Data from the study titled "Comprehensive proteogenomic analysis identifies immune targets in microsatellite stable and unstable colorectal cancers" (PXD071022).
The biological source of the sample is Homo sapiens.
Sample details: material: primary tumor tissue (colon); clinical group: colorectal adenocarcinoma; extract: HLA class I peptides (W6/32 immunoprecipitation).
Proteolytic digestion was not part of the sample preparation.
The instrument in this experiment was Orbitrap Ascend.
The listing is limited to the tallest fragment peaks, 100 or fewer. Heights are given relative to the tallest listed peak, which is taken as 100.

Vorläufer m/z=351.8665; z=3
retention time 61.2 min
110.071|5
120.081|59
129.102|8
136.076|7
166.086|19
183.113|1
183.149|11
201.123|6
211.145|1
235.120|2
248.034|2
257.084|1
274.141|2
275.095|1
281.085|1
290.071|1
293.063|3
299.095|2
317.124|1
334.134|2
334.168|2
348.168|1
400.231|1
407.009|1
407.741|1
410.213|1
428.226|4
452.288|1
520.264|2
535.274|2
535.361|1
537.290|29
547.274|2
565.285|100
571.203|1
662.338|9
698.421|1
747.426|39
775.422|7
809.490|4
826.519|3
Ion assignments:
ion	m/z
y1+ +F	166.086
b4+	428.226
b5+ +H	565.285
b6+ +P	662.338
b7+ +L	775.422
b4-H2O+	410.213
b5-H2O+	547.274
b5-H2O++	274.141
a4+	400.231
a5+	537.290
a7+	747.426
internal PL-CO	183.149
internal PL	211.145
internal HP	235.120
H immonium	110.071
F immonium	120.081
Match: RPSSHPLIF
Est. probability: 0.99
PTMs: none; Monoisotopic mass: 1052.5767 Da; Intensity explained: 83%; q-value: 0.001; Taxon: Homo sapiens